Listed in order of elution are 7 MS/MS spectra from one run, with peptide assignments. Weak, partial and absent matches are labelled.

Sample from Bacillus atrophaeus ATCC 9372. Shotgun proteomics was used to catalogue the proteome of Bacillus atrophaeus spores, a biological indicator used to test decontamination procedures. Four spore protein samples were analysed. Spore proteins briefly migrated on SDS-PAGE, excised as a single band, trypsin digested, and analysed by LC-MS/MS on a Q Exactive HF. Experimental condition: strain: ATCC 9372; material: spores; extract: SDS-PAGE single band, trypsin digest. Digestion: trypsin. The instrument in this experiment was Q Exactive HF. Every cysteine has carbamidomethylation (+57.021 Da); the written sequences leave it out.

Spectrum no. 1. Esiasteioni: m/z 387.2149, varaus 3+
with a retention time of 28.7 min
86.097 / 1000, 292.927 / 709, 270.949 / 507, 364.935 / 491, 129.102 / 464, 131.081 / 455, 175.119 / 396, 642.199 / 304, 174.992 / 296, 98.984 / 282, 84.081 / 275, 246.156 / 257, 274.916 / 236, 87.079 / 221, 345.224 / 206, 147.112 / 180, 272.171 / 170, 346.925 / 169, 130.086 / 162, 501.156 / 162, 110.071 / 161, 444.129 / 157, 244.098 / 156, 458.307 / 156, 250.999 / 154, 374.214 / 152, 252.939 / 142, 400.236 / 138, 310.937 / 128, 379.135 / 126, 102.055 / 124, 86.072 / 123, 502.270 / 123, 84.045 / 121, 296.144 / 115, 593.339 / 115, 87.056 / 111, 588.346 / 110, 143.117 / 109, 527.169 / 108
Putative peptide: none found

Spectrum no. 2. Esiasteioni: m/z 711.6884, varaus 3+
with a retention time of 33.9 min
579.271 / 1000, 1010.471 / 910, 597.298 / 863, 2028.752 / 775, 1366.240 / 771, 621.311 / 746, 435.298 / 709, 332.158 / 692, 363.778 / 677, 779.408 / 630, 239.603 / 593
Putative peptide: IGEEFGGRDHTTVIHAHEK (0.60); alternatively none of these (0.40)
Fragment ions: 621.311 y5, 779.408 y14(2+), 1010.471 y18(2+)

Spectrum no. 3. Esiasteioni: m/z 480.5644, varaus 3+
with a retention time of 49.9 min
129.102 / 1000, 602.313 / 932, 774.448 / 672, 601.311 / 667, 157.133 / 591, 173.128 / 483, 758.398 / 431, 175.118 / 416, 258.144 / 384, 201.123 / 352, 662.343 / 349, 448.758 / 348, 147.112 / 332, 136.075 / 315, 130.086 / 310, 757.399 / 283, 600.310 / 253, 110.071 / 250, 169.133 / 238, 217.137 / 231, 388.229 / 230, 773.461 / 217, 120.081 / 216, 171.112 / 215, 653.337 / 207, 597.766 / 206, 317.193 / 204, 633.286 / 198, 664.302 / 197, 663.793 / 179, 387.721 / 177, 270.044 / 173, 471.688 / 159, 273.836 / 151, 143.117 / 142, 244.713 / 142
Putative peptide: none found

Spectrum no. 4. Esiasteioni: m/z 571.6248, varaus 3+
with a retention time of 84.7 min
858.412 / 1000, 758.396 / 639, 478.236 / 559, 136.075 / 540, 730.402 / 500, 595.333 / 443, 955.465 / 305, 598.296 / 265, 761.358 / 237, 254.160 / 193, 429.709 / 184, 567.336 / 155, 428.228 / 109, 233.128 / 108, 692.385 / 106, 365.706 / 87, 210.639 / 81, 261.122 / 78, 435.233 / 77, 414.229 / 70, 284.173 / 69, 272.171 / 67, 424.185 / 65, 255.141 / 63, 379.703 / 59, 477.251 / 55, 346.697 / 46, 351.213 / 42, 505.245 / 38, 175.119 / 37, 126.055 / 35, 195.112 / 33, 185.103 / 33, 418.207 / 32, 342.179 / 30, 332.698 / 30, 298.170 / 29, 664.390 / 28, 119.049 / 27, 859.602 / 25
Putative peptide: unassigned

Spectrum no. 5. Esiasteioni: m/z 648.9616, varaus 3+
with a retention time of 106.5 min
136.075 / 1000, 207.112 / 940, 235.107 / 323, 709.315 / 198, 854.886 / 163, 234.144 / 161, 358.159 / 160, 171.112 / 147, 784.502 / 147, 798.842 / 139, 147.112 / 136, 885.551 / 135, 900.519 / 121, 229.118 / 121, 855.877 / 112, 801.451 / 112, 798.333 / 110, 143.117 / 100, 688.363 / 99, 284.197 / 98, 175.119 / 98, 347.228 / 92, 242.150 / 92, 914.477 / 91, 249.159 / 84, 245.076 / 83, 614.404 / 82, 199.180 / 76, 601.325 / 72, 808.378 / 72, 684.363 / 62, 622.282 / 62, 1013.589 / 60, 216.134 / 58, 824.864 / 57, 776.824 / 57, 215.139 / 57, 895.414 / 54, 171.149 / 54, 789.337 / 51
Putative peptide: none found

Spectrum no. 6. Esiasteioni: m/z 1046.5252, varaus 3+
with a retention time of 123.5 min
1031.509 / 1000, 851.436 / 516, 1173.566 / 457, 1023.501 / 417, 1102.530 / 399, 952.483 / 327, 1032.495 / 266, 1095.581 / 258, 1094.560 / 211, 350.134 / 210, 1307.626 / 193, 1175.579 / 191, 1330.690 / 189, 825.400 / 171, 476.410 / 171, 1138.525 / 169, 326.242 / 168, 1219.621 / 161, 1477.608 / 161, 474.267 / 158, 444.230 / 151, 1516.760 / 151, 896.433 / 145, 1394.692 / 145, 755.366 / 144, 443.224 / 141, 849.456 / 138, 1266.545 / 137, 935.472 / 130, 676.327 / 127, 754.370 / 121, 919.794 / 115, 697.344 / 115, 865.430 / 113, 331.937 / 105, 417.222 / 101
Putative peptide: VLLPMINEAVYCIYEGVAAPEAIDEVMK (0.60); alternatively none of these (0.40)
Fragment ions: 1031.509 y9, 1102.530 y10, 1173.566 y11, 326.242 b3, 1516.760 b13

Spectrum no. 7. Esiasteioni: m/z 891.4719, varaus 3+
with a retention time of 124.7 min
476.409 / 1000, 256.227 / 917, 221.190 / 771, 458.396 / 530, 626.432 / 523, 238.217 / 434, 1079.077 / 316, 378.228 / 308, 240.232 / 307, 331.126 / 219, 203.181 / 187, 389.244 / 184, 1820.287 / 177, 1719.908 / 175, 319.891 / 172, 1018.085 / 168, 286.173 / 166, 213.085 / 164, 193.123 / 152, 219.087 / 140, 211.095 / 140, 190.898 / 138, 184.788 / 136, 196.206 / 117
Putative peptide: no peptide assigned